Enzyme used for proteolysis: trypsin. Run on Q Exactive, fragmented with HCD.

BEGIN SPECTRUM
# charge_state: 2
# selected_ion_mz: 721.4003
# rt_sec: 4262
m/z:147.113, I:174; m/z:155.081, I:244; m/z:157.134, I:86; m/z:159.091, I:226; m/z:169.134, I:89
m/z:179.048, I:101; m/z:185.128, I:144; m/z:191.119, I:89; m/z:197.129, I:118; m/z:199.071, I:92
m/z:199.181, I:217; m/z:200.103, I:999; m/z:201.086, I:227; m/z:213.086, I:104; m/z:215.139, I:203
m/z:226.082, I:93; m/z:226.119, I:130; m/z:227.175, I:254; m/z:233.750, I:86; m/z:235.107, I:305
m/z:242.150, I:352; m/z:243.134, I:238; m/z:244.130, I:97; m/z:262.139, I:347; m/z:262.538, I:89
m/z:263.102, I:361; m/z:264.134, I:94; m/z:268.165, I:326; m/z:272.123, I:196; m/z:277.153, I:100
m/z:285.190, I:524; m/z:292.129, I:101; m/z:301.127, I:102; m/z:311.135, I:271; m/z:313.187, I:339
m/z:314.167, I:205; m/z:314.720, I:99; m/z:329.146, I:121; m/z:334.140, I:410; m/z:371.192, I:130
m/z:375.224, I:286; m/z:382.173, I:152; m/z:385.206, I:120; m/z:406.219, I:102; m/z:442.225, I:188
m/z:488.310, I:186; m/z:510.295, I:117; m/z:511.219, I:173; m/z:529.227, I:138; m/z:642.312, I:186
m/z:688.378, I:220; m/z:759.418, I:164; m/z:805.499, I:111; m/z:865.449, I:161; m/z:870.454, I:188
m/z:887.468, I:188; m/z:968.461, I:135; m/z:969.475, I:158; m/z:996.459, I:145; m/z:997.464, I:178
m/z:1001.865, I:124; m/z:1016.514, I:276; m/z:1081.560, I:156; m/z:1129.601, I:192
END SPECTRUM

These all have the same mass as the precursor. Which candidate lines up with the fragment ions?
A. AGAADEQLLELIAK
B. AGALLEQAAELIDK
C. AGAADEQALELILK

B, AGALLEQAAELIDK. Matches among the b and y ions: 2 for A, 11 for B and 2 for C.

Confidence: 0.99
Peaks accounted for: 147.113 y1, 200.103 b3, 242.150 int(GAL), 244.130 y2-18, 262.139 y2, 272.123 int(AAE), 285.190 a4, 311.135 int(EQA-18), 313.187 b4, 329.146 int(EQA), 371.192 int(LEQ), 375.224 y3, 385.206 int(AAEL), 442.225 int(LEQA), 488.310 y4, 688.378 y6, 759.418 y7, 870.454 y8-17, 887.468 y8, 1016.514 y9, 1129.601 y10